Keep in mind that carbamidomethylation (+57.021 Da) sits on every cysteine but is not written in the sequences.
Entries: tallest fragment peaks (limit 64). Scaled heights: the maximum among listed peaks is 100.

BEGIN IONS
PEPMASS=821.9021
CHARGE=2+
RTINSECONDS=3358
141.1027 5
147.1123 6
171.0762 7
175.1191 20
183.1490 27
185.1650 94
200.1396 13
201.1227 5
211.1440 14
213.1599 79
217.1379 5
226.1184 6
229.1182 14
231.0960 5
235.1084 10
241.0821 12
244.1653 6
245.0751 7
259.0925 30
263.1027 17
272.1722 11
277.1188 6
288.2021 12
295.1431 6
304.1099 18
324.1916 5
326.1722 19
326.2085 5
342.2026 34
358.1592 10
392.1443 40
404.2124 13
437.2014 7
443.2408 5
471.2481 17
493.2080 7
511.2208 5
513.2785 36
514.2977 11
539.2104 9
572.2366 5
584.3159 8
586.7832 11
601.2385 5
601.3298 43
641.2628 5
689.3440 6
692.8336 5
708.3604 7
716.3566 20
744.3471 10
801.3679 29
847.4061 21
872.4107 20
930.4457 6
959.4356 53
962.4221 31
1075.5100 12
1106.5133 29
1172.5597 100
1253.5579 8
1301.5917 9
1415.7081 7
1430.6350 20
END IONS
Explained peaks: 175.1191: y1 | 183.1490: int PI-CO | 185.1650: a2 | 201.1227: int VE-CO | 211.1440: int PI | 213.1599: b2 | 229.1182: int VE | 231.0960: int EE-CO | 241.0821: int EE-H2O | 259.0925: int EE | 288.2021: y2 | 324.1916: b3-H2O | 326.1722: int PID | 342.2026: b3 | 358.1592: int VEE | 471.2481: b4 | 514.2977: y4 | 572.2366: int PIDMD | 586.7832: y10^2+ | 601.3298: y5 | 716.3566: y6 | 847.4061: y7 | 962.4221: y8 | 1075.5100: y9 | 1172.5597: y10 | 1301.5917: y11 | 1430.6350: y12
Possible peptides:
1. LVEEPIDMDSPEIR | 0.99
Molecular formula: C70H115N17O26S; Precursor error: -1.4 ppm; Matched intensity: 60%; Cleavages seen: 11 of 13; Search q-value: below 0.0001; Order taken from the database: L1-V2, P11-E12
Likely interfering peptide: FDEFFSAGCAPGSPR, 2+, precursor 822.86. Ions: 263.1027: b2 | 272.1722: y2 | 392.1443: b3 | 513.2785: y5 | 539.2104: b4 | 584.3159: y6 | 744.3471: y7 | 801.3679: y8 | 959.4356: y10

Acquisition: Derived from Bos taurus. Experimental condition: material: anterior pituitary; time: 21 weeks of age. Protease used: trypsin. Spectra were acquired by HCD fragmentation; the instrument was Q Exactive HF.